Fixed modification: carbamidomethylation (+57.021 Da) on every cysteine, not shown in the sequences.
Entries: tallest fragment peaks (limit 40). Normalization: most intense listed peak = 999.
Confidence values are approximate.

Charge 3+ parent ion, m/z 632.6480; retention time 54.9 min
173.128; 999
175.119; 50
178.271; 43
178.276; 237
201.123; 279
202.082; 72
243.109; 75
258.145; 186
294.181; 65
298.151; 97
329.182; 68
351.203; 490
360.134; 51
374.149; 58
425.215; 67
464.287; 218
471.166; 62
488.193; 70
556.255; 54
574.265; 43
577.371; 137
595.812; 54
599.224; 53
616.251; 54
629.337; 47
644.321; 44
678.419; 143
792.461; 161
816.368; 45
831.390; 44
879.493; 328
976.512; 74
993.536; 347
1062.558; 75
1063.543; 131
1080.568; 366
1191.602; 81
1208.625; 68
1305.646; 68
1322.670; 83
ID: SLGAGGMNQSNSNTLIGFK (confident)
PTMs: none
Formula: C79H130N24O28S
Share of listed intensity explained: 86%
Backbone bonds with an ion: 14 of 18
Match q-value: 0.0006
Taxon: Saccharomyces cerevisiae
Precursor neutral mass: 1894.922 Da
Residues whose order the peaks leave open: S1-L2, G5-M7, F18-K19
Fragment assignments:
173.128  a2+
201.123  b2+
202.082  internal SN
243.109  internal NQ
258.145  b3+
294.181  y2+
329.182  b4+
351.203  y3+
360.134  internal GGMN
374.149  internal MNQ
425.215  b6-H2O+
464.287  y4+
556.255  b7-H2O+
574.265  b7+
577.371  y5+
595.812  y11-H2O++
678.419  y6+
792.461  y7+
816.368  b9+
879.493  y8+
976.512  y9-NH3+
993.536  y9+
1062.558  y10-H2O+
1063.543  y10-NH3+
1080.568  y10+
1191.602  y11-NH3+
1208.625  y11+
1305.646  y12-NH3+
1322.670  y12+

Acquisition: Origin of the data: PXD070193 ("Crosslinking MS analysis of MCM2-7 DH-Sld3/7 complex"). The sample was prepared from Saccharomyces cerevisiae. Sample details: run type: fraction series; material: purified MCM2-7 double hexamer-Sld3/Sld7 protein complex; treatment: BS3 crosslinking; dose: 5 mM BS3; extract: tryptic peptides, size exclusion enriched crosslinked peptides; fraction: SEC fraction 10. Enzymatic digestion was performed using trypsin. Mass spectrometer: Orbitrap Fusion Lumos.